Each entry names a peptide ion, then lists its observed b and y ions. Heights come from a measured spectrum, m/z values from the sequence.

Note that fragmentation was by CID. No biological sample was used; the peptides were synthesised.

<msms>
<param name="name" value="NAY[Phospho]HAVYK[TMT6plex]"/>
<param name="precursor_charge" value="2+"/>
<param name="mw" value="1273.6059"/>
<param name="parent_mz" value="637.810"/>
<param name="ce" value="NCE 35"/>
<mz_array>376.276 423.755 429.117 539.339 545.270 566.176 580.789 709.445 736.281 846.503 899.345 1089.533</mz_array>
<intensity_array>42 21 9 100 30 26 13 54 47 37 16 2</intensity_array>
<ion>"y1" "y5(2+)" "b3" "y2" "y6(2+)" "b4" "y7(2+)" "y4" "b6" "y5" "b7" "y6"</ion>
</msms>

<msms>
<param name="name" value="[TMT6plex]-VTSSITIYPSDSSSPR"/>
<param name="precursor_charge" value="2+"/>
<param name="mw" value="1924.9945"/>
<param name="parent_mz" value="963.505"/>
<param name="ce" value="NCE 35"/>
<mz_array>329.239 416.693 430.286 517.318 533.268 604.350 605.291 717.434 735.327 818.482 832.380 931.566 995.443 1094.630 1108.527 1191.682 1209.575 1322.659 1393.741 1409.691 1496.723 1567.805 1597.770 1751.890</mz_array>
<intensity_array>3 2 2 3 24 7 1 10 1 12 20 100 20 19 6 1 15 5 13 4 5 1 11 1</intensity_array>
<ion>"b1" "y8(2+)" "b2" "b3" "y5" "b4" "y11(2+)" "b5" "y7" "b6" "y8" "b7" "y9" "b8" "y10" "b9" "y11" "y12" "b11" "y13" "y14" "b13" "y15" "b15"</ion>
</msms>

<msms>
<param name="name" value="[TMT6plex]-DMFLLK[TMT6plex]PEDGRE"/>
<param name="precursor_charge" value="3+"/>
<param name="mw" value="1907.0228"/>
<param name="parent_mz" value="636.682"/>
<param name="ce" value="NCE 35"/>
<mz_array>345.197 361.183 476.210 530.285 586.827 603.870 605.253 623.306 702.305 716.917 736.390 774.431 782.424 802.942 849.474</mz_array>
<intensity_array>7 26 5 2 1 43 5 3 9 13 3 100 10 2 3</intensity_array>
<ion>"b1" "y3" "y4" "y7(2+)" "y8(2+)" "b6(2+)" "y5" "b3" "y6" "b8(2+)" "b4" "b9(2+)" "y11(2+)" "b10(2+)" "b5"</ion>
</msms>

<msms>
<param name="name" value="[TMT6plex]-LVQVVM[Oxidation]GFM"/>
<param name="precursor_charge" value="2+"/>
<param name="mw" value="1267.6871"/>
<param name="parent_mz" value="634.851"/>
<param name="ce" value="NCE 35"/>
<mz_array>297.127 343.254 354.148 442.323 501.184 570.381 600.252 669.450 699.320 768.518 827.379 915.553 926.447 972.575 1119.643</mz_array>
<intensity_array>11 5 19 16 65 46 32 35 8 100 11 57 3 62 5</intensity_array>
<ion>"y2" "b1" "y3" "b2" "y4" "b3" "y5" "b4" "y6" "b5" "y7" "b6" "y8" "b7" "b8"</ion>
</msms>

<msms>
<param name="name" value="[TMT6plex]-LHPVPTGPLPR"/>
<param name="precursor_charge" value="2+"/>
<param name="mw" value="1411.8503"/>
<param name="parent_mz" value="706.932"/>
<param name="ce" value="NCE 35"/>
<mz_array>272.172 343.254 369.219 437.771 466.282 467.279 480.313 482.309 514.808 535.809 539.330 571.350 577.366 640.378 676.434 737.430 773.487 836.499 874.535 931.556 933.552 1070.611 1141.693 1238.746</mz_array>
<intensity_array>1 29 2 1 2 1 37 4 1 7 5 2 3 8 20 22 2 5 2 1 100 35 4 4</intensity_array>
<ion>"y2" "b1" "y7(2+)" "b6(2+)" "b7(2+)" "y9(2+)" "b2" "y4" "b8(2+)" "y10(2+)" "y5" "b9(2+)" "b3" "y6" "b4" "y7" "b5" "y8" "b6" "b7" "y9" "y10" "b9" "b10"</ion>
</msms>

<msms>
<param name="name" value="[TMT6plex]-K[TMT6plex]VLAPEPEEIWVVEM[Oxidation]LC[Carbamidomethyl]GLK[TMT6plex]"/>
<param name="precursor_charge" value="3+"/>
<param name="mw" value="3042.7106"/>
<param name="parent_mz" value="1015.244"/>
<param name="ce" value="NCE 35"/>
<mz_array>343.752 376.276 400.294 489.360 546.381 548.291 587.428 597.825 647.359 661.908 686.497 706.412 726.429 740.399 782.971 796.941 799.581 819.496 870.618 876.011 925.545 966.531 967.670 974.510 1039.601 1087.557 1095.574 1096.713 1113.118 1123.076 1169.660 1179.618 1193.766 1194.642 1229.152 1249.676 1278.186 1293.711 1322.808 1334.728 1451.851 1479.790 1564.935 1592.874 1751.014 1850.083 1850.959 1949.151</mz_array>
<intensity_array>1 27 1 6 18 5 2 1 2 2 1 31 17 8 27 2 5 16 14 30 87 22 10 55 30 2 23 14 31 2 61 2 1 20 6 33 14 10 5 100 2 7 6 1 2 4 1 1</intensity_array>
<ion>"b2(2+)" "y1" "b3(2+)" "y2" "y3" "y7(2+)" "b1" "y8(2+)" "y9(2+)" "b8(2+)" "b2" "y4" "b9(2+)" "y10(2+)" "b10(2+)" "y11(2+)" "b3" "y5" "b4" "b11(2+)" "b12(2+)" "y6" "b5" "y14(2+)" "b14(2+)" "y16(2+)" "y7" "b6" "b15(2+)" "y17(2+)" "b16(2+)" "y18(2+)" "b7" "y8" "y19(2+)" "b17(2+)" "b18(2+)" "y9" "b8" "b19(2+)" "b9" "y10" "b10" "y11" "b11" "b12" "y13" "b13"</ion>
</msms>

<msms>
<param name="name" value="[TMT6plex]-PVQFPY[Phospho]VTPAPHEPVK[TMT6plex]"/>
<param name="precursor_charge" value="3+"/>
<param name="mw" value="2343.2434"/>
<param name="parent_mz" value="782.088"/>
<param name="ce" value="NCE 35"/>
<mz_array>376.276 419.753 426.291 468.279 475.344 552.324 554.350 572.397 602.848 652.382 701.440 773.897 798.471 822.423 838.498 886.934 895.958 935.551 984.995 1006.588 1009.521 1041.501 1103.641 1140.569 1204.689 1241.617 1409.707</mz_array>
<intensity_array>18 6 5 31 3 20 18 100 4 1 55 2 1 29 9 50 10 16 2 4 2 3 8 6 2 9 26</intensity_array>
<ion>"y1" "y5(2+)" "b2" "y6(2+)" "y2" "y8(2+)" "b3" "y3" "y9(2+)" "y10(2+)" "y4" "y11(2+)" "b5" "y12(2+)" "y5" "b13(2+)" "y13(2+)" "y6" "b15(2+)" "y7" "y15(2+)" "b6" "y8" "b7" "y9" "b8" "b10"</ion>
</msms>

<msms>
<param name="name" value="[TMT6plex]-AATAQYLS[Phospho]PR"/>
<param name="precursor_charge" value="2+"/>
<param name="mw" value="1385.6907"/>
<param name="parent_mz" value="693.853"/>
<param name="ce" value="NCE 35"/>
<mz_array>272.172 301.207 358.162 372.244 439.170 457.710 473.292 508.234 543.753 544.329 552.254 672.388 715.317 835.451 843.376 914.413 948.535 1015.461 1086.498 1115.534 1212.586</mz_array>
<intensity_array>100 3 1 8 7 1 10 2 2 12 4 63 8 17 5 9 24 3 5 6 5</intensity_array>
<ion>"y2" "b1" "y5(2+)" "b2" "y3" "y7(2+)" "b3" "y8(2+)" "y9(2+)" "b4" "y4" "b5" "y5" "b6" "y6" "y7" "b7" "y8" "y9" "b8" "b9"</ion>
</msms>